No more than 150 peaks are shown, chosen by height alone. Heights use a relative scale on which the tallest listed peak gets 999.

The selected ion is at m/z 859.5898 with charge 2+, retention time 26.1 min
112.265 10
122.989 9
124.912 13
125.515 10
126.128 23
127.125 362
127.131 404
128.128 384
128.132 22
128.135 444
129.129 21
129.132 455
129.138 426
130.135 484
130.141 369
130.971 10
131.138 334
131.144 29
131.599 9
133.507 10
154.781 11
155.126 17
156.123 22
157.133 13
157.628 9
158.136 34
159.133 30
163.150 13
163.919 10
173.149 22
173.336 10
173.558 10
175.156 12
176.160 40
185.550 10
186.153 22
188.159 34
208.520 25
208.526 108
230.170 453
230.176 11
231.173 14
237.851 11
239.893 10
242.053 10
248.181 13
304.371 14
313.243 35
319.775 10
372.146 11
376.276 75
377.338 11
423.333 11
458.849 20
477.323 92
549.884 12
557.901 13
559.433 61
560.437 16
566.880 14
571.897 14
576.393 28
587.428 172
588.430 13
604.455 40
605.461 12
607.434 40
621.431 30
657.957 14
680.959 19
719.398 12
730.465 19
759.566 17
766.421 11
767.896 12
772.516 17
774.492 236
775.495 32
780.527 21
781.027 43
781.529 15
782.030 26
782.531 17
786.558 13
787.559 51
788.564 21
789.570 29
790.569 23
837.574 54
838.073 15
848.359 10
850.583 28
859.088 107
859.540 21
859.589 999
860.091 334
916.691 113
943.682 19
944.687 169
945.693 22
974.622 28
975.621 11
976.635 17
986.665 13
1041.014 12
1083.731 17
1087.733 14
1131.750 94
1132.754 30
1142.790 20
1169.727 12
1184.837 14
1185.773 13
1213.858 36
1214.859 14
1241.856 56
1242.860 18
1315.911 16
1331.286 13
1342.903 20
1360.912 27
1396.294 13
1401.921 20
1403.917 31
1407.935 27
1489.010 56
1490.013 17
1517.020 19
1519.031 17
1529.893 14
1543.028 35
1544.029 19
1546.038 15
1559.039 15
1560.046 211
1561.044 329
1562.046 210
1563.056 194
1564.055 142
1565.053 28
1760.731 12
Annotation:
mz,ion
859.589,precursor 2+
130.135,tag reporter
129.132,tag reporter
230.170,tag ion
128.135,tag reporter
129.138,tag reporter
127.131,tag reporter
128.128,tag reporter
130.141,tag reporter
127.125,tag reporter
860.091,precursor 2+ isotope
131.138,tag reporter
774.492,y5
587.428,b1
944.687,b2
916.691,a2
1131.750,y6
477.323,y2
376.276,y1
559.433,a1
1241.856,b5
1213.858,a5
775.495,y5 isotope
1132.754,y6 isotope
621.431,b5 2+
131.144,tag reporter
850.583,precursor-H2O 2+
576.393,y3
126.128,tag reporter
945.693,b2 isotope
128.132,tag reporter
129.129,tag reporter
1342.903,b6
1142.790,b4
1242.860,b5 isotope
560.437,a1 isotope
231.173,tag ion isotope
1214.859,a5 isotope
571.897,b4 2+
588.430,b1 isotope
Peptide call: [+229.1629]-K[+229.1629]K[+229.1629]PTVTK[+229.1629], good
Bond coverage: 5 of 6
Organism: Homo sapiens
Measured neutral mass: 1717.165 Da
Residues whose order the peaks leave open: P3-T4

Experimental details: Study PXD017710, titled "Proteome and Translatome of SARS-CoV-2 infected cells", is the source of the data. This sample is of Homo sapiens origin. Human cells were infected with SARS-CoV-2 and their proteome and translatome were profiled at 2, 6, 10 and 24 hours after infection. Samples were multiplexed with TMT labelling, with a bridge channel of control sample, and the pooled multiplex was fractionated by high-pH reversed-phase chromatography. Experimental condition: run type: fraction series; material: cells; fraction: 8. Proteins were digested with trypsin. Fragmentation was carried out by HCD, with Q Exactive HF as the instrument.